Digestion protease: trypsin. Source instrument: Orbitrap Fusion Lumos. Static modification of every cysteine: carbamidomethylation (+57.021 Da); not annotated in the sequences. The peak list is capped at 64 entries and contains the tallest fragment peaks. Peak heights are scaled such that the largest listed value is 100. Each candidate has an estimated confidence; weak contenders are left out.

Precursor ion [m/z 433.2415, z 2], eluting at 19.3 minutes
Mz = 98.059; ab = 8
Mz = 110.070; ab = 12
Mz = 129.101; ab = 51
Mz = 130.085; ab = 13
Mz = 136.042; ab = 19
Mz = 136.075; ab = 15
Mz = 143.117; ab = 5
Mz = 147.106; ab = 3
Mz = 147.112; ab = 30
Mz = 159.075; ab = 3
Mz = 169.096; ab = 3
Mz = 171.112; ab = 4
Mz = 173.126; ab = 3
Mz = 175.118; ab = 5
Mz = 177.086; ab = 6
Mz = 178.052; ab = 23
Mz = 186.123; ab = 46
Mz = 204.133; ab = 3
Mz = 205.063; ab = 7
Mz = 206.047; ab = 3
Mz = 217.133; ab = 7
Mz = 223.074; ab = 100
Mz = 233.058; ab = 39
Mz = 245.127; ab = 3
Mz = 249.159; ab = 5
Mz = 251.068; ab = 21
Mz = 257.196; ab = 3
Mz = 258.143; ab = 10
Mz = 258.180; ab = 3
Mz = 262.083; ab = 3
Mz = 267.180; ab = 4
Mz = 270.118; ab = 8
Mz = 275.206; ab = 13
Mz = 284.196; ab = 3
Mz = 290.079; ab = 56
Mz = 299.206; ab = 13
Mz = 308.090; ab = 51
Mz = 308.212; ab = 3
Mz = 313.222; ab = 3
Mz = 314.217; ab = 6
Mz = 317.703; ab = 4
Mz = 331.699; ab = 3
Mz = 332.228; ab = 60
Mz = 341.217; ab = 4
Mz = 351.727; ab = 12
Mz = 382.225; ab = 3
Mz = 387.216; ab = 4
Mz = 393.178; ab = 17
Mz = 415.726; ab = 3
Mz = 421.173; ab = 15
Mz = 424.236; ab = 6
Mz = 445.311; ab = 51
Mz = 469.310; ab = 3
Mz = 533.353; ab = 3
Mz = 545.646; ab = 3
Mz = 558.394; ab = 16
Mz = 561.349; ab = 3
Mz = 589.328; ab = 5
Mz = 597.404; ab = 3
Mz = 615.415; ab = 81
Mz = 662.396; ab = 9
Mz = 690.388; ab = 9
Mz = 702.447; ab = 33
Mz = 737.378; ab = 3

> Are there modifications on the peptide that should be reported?
Yes. Modification(s): dioxidation on M1.

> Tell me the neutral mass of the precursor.
Take the m/z, subtract 1.00728, multiply what remains by 2, and you get 864.468 Da.

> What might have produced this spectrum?
M[Dioxidation]SGLIGKK
P(correct): 90%

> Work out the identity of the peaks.
147.112 (y1) | 275.206 (y2) | 332.228 (y3) | 445.311 (y4) | 558.394 (y5) | 615.415 (y6) | 308.212 (y6++) | 702.447 (y7) | 351.727 (y7++) | 251.068 (b2) | 308.090 (b3) | 421.173 (b4) | 129.101 (y1-H2O) | 130.085 (y1-NH3) | 257.196 (y2-H2O) | 258.180 (y2-NH3) | 314.217 (y3-H2O) | 233.058 (b2-H2O) | 290.079 (b3-H2O) | 136.042 (a1) | 223.074 (a2) | 393.178 (a4) | 424.236 (precursor-H2O++) | 143.117 (int GL-CO) | 171.112 (int GL) | 186.123 (int GK) | 258.143 (int SGL) | 284.196 (int GLI) | 299.206 (int IGK) | 341.217 (int GLIG)

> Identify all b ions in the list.
b2, b3 and b4.